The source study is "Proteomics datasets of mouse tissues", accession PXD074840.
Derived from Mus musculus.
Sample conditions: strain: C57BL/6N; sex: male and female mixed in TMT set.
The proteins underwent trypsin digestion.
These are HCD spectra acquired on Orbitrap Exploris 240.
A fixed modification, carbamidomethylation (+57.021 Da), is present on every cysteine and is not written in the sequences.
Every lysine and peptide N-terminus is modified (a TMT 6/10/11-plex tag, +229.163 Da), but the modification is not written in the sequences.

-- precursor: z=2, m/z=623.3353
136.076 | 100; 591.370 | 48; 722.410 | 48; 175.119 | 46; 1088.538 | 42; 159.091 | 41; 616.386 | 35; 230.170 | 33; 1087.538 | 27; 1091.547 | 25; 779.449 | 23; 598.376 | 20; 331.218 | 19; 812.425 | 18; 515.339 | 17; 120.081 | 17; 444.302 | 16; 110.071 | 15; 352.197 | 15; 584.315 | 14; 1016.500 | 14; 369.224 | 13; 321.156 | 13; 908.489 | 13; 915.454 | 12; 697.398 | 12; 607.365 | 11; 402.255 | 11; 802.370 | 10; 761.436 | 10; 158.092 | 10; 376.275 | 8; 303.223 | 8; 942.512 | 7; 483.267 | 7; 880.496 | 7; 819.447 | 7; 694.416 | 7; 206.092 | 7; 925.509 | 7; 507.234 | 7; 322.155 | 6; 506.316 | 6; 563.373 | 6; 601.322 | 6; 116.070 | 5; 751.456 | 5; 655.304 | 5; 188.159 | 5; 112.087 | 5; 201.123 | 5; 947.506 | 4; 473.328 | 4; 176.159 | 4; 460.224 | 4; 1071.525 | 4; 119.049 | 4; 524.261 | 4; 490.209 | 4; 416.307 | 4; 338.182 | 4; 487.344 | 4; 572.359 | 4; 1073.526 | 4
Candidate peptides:
1) TIFMWYR (confidence 0.99)
Modifications: only the fixed ones
Theoretical neutral mass: 1244.6579 Da
Backbone bonds with an ion: 6 of 6
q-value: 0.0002
Protein: 4-aminobutyrate aminotransferase, mitochondrial (Abat, P61922)
Residues: 174-180
Identified fragments: 175.119 -> y1; 338.182 -> y2; 524.261 -> y3; 655.304 -> y4; 802.370 -> y5; 915.454 -> y6; 331.218 -> b1; 444.302 -> b2; 591.370 -> b3; 722.410 -> b4; 908.489 -> b5; 158.092 -> y1-NH3; 321.156 -> y2-NH3; 507.234 -> y3-NH3; 303.223 -> a1; 416.307 -> a2; 563.373 -> a3; 694.416 -> a4; 880.496 -> a5; 112.087 -> immonium R-NH3; 120.081 -> immonium F; 136.076 -> immonium Y; 159.091 -> immonium W; 230.170 -> whole tag
Likely interfering peptide: TALTYYLDITNPPR (3+, m/z 623.01): 369.224 -> y3; 402.255 -> b2; 483.267 -> y4; 515.339 -> b3; 584.315 -> y5; 616.386 -> b4; 697.398 -> y6; 779.449 -> b5; 812.425 -> y7; 925.509 -> y8; 942.512 -> b6